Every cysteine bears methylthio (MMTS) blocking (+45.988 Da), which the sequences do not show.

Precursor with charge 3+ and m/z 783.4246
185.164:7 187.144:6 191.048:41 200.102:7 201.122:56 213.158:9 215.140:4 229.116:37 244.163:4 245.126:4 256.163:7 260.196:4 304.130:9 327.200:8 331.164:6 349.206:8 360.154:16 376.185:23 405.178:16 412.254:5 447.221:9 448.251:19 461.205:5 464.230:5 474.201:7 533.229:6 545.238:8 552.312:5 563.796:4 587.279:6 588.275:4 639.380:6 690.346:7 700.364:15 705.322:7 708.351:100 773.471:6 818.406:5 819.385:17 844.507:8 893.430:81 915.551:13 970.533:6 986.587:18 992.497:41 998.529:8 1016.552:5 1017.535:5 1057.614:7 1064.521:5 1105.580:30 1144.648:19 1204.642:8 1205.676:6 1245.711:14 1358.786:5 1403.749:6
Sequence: DIFAGTIGGIAQVLVGQPFDTTK, 99%
Mods: none | Mass error: +4.1 ppm | Matched intensity: 63% | Bond coverage: 11 of 22 | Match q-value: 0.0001 | Protein: Carrier protein YMC2, mitochondrial (YMC2, P38087) | Position in protein: 37-59 | Protein's organism: Saccharomyces cerevisiae | Neutral mass: 2347.252 Da
Identified fragments:
int VL-CO: 185.164
int AQ: 200.102
a2: 201.122
int VL: 213.158
b2: 229.116
int PF: 245.126
y3: 349.206
int PFD: 360.154
b3: 376.185
int IAQV: 412.254
b4: 447.221
y4: 464.230
b6-H2O: 587.279
y6-H2O: 690.346
b7-H2O: 700.364
y6: 708.351
y7-H2O: 818.406
y7-NH3: 819.385
y8: 893.430
y9: 992.497
b11-H2O: 998.529
y10: 1105.580
y11: 1204.642
y13: 1403.749

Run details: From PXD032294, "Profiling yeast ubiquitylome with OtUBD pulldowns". The sample under study is from Saccharomyces cerevisiae. Recorded for this sample: material: whole cell lysate, affinity pulldown eluate; medium: YPD; time: mid-exponential phase. Peptides were generated by digestion with trypsin. The measurements were made on Q Exactive.